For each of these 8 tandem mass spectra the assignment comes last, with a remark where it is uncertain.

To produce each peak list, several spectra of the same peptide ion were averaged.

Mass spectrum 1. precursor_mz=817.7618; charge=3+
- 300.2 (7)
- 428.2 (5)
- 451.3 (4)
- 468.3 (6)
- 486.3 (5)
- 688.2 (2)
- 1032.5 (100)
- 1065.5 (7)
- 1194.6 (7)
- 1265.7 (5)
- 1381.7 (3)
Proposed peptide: ADITLISGSTLGGAEYVAEHL[+6.0201]AEK
Estimated probability: 0.60
Peaks accounted for:
300.2 b3
486.3 a5
1065.5 y9
1194.6 y10
1265.7 y11

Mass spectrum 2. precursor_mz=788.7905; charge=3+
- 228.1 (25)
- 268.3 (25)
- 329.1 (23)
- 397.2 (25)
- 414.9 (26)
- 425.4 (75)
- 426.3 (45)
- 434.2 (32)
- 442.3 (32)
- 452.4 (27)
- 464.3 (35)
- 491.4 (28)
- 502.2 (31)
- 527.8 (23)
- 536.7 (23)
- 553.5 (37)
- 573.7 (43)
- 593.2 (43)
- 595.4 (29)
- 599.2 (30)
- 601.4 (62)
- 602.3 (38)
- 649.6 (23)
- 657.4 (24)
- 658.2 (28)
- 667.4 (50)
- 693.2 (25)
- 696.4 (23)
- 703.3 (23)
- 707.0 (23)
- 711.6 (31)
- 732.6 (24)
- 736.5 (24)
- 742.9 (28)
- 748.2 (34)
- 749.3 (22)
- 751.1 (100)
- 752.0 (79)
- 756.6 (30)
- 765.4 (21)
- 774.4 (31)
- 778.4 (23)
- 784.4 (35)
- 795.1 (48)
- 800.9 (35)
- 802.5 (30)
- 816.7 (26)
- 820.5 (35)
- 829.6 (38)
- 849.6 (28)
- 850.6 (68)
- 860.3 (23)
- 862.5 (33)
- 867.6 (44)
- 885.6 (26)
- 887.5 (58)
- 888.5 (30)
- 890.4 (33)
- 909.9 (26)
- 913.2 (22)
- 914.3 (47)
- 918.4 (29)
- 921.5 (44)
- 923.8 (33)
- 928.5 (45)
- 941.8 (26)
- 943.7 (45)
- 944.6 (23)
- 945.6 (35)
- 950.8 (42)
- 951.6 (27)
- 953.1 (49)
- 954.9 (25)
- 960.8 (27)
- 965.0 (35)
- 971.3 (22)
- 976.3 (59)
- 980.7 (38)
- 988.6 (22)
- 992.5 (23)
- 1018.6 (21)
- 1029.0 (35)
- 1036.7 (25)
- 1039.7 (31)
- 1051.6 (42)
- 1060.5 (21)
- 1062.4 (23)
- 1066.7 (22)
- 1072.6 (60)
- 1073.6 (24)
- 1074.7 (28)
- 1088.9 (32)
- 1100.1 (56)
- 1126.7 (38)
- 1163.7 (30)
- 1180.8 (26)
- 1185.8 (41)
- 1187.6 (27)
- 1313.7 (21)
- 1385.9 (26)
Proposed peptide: LPEAKQVTIAQLEN[+0.9840]VKPLLMK
Estimated probability: 0.99
Peaks accounted for:
414.9 y7++
434.2 b8++
601.4 y5
657.4 y11++
667.4 b6
693.2 y12++
711.6 b13++
849.6 y15++ or b8-H2O
867.6 b8
980.7 b9
1051.6 b10
1072.6 y9
1073.6 y9 isotope
1185.8 y10
1313.7 y11

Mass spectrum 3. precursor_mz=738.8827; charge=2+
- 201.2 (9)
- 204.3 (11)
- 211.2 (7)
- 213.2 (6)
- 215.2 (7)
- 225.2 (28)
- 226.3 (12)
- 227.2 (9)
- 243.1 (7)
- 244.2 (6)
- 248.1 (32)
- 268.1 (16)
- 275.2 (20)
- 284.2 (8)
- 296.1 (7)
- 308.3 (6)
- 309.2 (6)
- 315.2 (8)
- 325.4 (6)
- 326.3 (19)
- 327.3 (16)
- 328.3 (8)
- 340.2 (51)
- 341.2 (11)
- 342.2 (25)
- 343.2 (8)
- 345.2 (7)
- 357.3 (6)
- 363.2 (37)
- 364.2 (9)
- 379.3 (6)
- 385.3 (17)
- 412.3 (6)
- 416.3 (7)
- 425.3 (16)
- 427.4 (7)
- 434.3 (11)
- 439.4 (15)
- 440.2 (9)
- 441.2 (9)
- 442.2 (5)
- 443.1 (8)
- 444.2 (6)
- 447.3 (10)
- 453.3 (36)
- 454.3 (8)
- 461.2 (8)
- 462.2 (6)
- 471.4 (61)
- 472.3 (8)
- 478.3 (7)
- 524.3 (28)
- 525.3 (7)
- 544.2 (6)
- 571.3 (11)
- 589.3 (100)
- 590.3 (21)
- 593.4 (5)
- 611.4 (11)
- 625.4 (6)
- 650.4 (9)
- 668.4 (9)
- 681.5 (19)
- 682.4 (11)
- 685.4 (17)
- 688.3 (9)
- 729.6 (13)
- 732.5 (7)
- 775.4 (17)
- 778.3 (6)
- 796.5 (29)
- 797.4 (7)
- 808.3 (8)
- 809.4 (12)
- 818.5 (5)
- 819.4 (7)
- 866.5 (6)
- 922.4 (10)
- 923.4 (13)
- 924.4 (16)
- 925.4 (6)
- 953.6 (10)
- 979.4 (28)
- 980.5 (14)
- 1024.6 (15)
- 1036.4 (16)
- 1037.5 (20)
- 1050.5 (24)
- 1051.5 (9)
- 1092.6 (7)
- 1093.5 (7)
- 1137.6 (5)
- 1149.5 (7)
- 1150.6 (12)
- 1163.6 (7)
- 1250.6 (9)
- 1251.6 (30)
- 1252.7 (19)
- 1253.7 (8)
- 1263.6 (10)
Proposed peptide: IAELAGFSVPEN[+0.9840]TK
Estimated probability: 0.99
Peaks accounted for:
248.1 y2
296.1 b3-H2O
345.2 y3-H2O
363.2 y3
364.2 y3 isotope
427.4 b4
571.3 y5-H2O
589.3 y5
590.3 y5 isotope
688.3 y6
775.4 y7
922.4 y8
979.4 y9
980.5 y9 isotope
1050.5 y10
1051.5 y10 isotope
1163.6 y11

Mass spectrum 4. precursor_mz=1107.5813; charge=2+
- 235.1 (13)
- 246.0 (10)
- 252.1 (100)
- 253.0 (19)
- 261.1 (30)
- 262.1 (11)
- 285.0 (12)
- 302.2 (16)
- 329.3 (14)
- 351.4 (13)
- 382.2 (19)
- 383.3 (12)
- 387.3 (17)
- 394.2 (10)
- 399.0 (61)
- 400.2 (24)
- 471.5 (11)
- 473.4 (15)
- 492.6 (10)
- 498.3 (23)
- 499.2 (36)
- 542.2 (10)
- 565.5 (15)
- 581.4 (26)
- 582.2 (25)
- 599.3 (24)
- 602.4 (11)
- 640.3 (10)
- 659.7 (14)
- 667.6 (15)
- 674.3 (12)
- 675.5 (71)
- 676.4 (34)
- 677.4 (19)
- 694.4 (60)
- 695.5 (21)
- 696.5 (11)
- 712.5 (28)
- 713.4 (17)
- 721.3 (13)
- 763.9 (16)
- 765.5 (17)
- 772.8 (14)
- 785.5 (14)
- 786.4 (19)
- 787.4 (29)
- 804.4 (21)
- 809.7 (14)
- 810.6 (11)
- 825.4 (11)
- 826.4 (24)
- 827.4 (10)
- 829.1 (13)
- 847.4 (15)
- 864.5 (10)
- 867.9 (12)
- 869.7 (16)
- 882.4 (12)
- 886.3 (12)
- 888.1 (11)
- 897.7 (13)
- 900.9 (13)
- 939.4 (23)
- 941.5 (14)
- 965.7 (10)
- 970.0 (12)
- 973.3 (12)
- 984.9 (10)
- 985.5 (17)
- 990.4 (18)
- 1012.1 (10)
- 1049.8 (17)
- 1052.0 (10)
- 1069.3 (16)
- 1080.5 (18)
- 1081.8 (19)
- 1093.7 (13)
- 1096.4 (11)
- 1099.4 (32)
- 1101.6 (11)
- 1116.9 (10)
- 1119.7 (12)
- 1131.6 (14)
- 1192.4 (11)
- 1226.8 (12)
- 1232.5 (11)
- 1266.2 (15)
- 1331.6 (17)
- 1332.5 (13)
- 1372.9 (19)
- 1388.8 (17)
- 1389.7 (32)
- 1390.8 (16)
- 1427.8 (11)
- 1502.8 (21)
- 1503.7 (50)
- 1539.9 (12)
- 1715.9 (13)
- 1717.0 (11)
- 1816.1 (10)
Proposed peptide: NHFVTILGTIQGEQPGFIN[+0.9840]K
Estimated probability: 0.99
Peaks accounted for:
235.1 b2-NH3
252.1 b2
382.2 b3-NH3
399.0 b3
498.3 b4
599.3 b5
694.4 b6-H2O
695.5 b6-H2O isotope
712.5 b6
786.4 y7-H2O
787.4 y7-NH3
804.4 y7
825.4 b7
864.5 b8-H2O
882.4 b8
990.4 y9
1099.4 parent-NH3++
1389.7 y13
1390.8 y13 isotope
1502.8 y14
1816.1 y17

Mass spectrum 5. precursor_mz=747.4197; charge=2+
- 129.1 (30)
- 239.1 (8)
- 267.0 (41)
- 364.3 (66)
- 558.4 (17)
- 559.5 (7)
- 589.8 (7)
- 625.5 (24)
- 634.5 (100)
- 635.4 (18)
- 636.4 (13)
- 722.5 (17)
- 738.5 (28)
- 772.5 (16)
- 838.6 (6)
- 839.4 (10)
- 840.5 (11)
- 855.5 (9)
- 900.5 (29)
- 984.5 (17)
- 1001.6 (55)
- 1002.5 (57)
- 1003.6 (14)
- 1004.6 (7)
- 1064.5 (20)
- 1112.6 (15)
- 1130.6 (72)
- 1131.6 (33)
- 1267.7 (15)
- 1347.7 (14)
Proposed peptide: ILHETGAVDQIAVK
Estimated probability: 0.99
Peaks accounted for:
129.1 y1-H2O
364.3 b3
558.4 y5
559.5 y5 isotope
589.8 b11++
625.5 y12-H2O++
634.5 y12++
722.5 b7
738.5 parent-H2O++
772.5 y7
900.5 y9
984.5 y10-NH3
1001.6 y10
1064.5 b10
1112.6 y11-H2O
1130.6 y11
1131.6 y11 isotope
1267.7 y12
1347.7 b13

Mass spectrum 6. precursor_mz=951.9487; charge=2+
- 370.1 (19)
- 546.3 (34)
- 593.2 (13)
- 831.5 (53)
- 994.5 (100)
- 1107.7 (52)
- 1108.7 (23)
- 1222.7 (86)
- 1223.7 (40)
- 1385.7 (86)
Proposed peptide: ANSGGMYDIYSVVQGVDK
Estimated probability: 0.90
Peaks accounted for:
370.1 b5-NH3
546.3 y5
831.5 y8
994.5 y9
1107.7 y10
1108.7 y10 isotope
1222.7 y11
1223.7 y11 isotope
1385.7 y12

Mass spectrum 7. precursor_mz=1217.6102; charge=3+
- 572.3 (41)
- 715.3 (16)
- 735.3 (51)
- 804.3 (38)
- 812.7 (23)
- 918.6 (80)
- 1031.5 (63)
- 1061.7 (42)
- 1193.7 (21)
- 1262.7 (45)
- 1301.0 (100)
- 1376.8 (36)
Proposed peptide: EKWTSTAIITQPDVGQIAGYNNAMN[+0.9840]VIYGQAAPK
Estimated probability: 0.25
Alternatives: EKWTSTAIITQPDVGQIAGYNN[+0.9840]AMNVIYGQAAPK 0.15; EKWTSTAIITQPDVGQIAGYN[+0.9840]NAMNVIYGQAAPK 0.15
The peaks do not settle the modification site.
Peaks accounted for (top candidate):
715.3 b6-H2O
804.3 b7
1061.7 y10

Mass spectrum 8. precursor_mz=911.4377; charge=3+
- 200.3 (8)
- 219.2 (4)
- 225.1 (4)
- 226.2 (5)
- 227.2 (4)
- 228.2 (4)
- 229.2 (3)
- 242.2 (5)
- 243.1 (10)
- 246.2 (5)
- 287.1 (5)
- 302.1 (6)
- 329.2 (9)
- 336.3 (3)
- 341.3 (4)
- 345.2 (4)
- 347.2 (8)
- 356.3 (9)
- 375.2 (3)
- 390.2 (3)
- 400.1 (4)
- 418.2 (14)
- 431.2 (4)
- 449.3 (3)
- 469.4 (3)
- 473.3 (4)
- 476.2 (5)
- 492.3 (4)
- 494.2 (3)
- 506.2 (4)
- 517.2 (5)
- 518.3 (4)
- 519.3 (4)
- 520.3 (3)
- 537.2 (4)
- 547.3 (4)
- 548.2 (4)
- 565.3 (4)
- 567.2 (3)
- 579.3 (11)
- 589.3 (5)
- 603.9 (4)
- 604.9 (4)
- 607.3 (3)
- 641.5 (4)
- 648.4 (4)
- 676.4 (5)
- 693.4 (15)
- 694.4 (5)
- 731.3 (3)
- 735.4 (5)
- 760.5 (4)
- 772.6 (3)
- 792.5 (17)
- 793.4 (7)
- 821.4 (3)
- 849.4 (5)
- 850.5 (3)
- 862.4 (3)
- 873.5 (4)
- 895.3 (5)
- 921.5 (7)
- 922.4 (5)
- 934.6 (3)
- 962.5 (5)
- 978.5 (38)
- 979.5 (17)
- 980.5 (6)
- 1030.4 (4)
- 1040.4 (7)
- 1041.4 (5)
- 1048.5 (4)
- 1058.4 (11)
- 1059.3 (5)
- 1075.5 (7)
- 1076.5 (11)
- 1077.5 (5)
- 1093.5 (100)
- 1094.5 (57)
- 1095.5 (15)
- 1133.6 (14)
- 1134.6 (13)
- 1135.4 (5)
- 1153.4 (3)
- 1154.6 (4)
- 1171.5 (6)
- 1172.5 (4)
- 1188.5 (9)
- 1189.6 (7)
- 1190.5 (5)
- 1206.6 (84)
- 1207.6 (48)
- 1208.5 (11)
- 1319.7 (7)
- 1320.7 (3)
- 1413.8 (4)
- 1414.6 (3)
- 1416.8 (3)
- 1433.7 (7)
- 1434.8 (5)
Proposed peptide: MSQAFTGN[+0.9840]GYIQNIIN[+0.9840]GEVNSFVAR
Estimated probability: 0.98
Peaks accounted for:
219.2 b2
246.2 y2
329.2 b3-H2O
345.2 y3
347.2 b3 or y6++
418.2 b4
492.3 y4
565.3 b5
579.3 y5
693.4 y6
694.4 y6 isotope
792.5 y7
793.4 y7 isotope
895.3 b9
921.5 y8
922.4 y8 isotope
978.5 y9
979.5 y9 isotope
1040.4 b10-H2O
1041.4 b10-H2O isotope
1058.4 b10
1059.3 b10 isotope
1076.5 y10-NH3
1093.5 y10
1094.5 y10 isotope
1171.5 b11
1172.5 b11 isotope
1188.5 y11-H2O
1206.6 y11
1207.6 y11 isotope
1319.7 y12
1320.7 y12 isotope
1433.7 y13
1434.8 y13 isotope

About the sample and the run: The sample was sourced from Escherichia coli. Fragmentation technique: HCD. The fragment scans are low resolution (about ±0.5 m/z).